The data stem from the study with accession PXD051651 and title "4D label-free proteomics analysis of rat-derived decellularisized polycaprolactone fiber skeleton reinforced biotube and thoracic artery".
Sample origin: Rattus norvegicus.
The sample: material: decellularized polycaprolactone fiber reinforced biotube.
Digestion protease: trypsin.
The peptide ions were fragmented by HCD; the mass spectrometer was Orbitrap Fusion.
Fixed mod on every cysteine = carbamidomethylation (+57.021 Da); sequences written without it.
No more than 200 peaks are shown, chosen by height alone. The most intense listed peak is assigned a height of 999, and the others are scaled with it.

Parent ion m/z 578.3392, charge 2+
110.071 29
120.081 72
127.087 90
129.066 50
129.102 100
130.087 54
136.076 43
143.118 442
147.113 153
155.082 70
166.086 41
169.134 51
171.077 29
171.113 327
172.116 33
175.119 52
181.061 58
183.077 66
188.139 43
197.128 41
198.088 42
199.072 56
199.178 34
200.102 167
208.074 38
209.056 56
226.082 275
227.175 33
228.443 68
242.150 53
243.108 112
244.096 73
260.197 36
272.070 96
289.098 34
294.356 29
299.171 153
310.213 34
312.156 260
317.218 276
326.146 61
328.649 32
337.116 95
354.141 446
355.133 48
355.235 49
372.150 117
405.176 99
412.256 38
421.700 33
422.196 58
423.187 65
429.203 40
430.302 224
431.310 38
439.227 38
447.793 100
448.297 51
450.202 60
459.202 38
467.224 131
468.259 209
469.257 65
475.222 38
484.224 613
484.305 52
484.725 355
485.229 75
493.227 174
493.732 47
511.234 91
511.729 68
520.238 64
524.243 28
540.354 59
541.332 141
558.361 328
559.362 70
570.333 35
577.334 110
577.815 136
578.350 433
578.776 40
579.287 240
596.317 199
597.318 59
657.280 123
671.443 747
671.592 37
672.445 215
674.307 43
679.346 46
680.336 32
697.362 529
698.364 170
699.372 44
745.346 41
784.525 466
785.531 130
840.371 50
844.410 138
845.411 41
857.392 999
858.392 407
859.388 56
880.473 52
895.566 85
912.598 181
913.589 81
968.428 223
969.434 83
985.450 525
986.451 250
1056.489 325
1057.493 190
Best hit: ENQLLQIGLK
Match probability: 99%
Not ruled out: nothing close
PTMs: none
Elemental formula: C51H90N14O16
Monoisotopic mass: 1154.6659 Da
Share of listed intensity explained: 29%
Bond coverage: 8 of 9
Neutral mass: 1154.664 Da
Identified fragments: y1-H2O 129.10, y1-NH3 130.09, y1 147.11, b2-H2O 226.08, b2 244.10, y2 260.20, int QIG 299.17, y3 317.22, b3-H2O 354.14, int QLL 355.24, b3 372.15, int LQIG 412.26, y4 430.30, b4-H2O 467.22, y5-NH3 541.33, y5 558.36, y5 isotope 559.36, y6 671.44, y6 isotope 672.45, y7 784.53, y7 isotope 785.53, y8-NH3 895.57, y8 912.60